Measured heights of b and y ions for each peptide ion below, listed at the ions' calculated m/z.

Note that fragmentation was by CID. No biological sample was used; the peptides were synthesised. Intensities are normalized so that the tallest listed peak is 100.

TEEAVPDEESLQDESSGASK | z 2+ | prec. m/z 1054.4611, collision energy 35
(360.14, 2) b3
(431.18, 5) b4
(530.25, 14) b5
(536.27, 2) y6
(665.31, 2) y7
(780.34, 5) y8
(789.84, 12) y15 2+
(839.38, 6) y16 2+
(871.37, 1) b8
(874.89, 2) y17 2+
(908.40, 4) y9
(939.42, 4) y18 2+
(1000.41, 3) b9
(1021.48, 1) y10
(1108.51, 6) y11
(1200.53, 2) b11
(1237.55, 3) y12
(1328.59, 2) b12
(1366.60, 2) y13
(1443.61, 1) b13
(1578.68, 100) y15
(1677.74, 3) y16
(1874.78, 1) b18

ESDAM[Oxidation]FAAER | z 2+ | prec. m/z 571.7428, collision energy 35
(175.12, 9) y1
(217.08, 2) b2
(297.16, 1) y5 2+
(304.16, 33) y2
(332.11, 2) b3
(370.67, 5) y6 2+
(375.20, 74) y3
(403.15, 3) b4
(406.19, 9) y7 2+
(446.24, 72) y4
(463.71, 8) y8 2+
(507.22, 7) y9 2+
(550.18, 14) b5
(593.30, 100) y5
(697.25, 4) b6
(740.34, 35) y6
(768.29, 9) b7
(811.38, 6) y7
(839.32, 5) b8
(926.40, 9) y8
(968.37, 6) b9
(1013.44, 1) y9

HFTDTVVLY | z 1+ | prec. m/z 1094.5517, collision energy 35
(386.18, 1) b3
(501.21, 8) b4
(602.26, 4) b5
(701.33, 32) b6
(800.39, 67) b7
(913.48, 100) b8

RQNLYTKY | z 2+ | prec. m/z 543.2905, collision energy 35
(182.08, 4) y1
(256.65, 2) b4 2+
(285.17, 2) b2
(310.18, 14) y2
(388.71, 5) b6 2+
(399.21, 5) b3
(411.22, 10) y3
(452.75, 5) b7 2+
(512.29, 36) b4
(574.29, 4) y4
(675.36, 73) b5
(776.40, 100) b6
(904.50, 18) b7
(929.47, 1) y7

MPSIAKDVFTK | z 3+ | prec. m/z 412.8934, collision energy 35
(369.21, 5) y6 2+
(395.23, 1) y3
(504.79, 5) y9 2+
(553.32, 100) y10 2+

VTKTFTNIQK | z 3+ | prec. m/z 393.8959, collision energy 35
(147.11, 1) y1
(201.12, 5) b2
(251.65, 1) y4 2+
(275.17, 3) y2
(302.18, 26) y5 2+
(329.22, 3) b3
(339.69, 3) b6 2+
(375.71, 13) y6 2+
(388.26, 23) y3
(453.26, 2) b8 2+
(490.28, 45) y8 2+
(502.30, 10) y4
(517.29, 2) b9 2+
(540.81, 100) y9 2+
(603.35, 6) y5
(851.46, 3) y7